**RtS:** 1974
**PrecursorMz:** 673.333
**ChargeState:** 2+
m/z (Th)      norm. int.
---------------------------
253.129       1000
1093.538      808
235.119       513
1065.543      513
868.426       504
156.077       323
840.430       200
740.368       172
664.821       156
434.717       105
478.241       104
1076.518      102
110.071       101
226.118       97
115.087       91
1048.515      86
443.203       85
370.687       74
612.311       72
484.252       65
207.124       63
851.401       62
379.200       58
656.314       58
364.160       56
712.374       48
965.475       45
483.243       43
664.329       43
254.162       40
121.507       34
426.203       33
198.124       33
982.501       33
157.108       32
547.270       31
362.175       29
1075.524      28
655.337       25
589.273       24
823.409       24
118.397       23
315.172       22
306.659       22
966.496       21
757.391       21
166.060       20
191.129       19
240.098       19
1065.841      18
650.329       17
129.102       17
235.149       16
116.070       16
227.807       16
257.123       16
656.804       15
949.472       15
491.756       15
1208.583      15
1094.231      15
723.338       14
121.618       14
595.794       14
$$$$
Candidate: RPTEQQQPQPH
Match confidence: very strong
Modified residues: none; Molecular formula: C56H88N20O19; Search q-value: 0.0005; Organism: Mus musculus; Specificity: one end was not made by the enzyme; Order not fixed by the main ion series: R1-P2, T3-E4
Explained peaks:
immonium H: 110.071
y1: 156.077
int. QP-CO: 198.124
int. QP: 226.118
y2-H2O: 235.119
y2: 253.129
b2: 254.162
int. QQ: 257.123
b5++: 306.659
b6-NH3++: 362.175
y3-NH3: 364.160
b6++: 370.687
b7-NH3++: 426.203
b7++: 434.717
y4: 478.241
b8++: 483.243
b4: 484.252
b9++: 547.270
y5-NH3: 589.273
b10++: 595.794
b5: 612.311
precursor-H2O++: 664.329
precursor-NH3++: 664.821
a6: 712.374
b6-NH3: 723.338
b6: 740.368
a7: 840.430
b7-NH3: 851.401
b7: 868.426
b8: 965.475
a9: 1065.543
b9-H2O: 1075.524
b9-NH3: 1076.518
b9: 1093.538

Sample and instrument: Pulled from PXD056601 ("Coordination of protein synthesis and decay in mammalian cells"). Organism: Mus musculus. Peptides were generated by digestion with trypsin. Spectra were recorded on Orbitrap Exploris 480 using HCD fragmentation.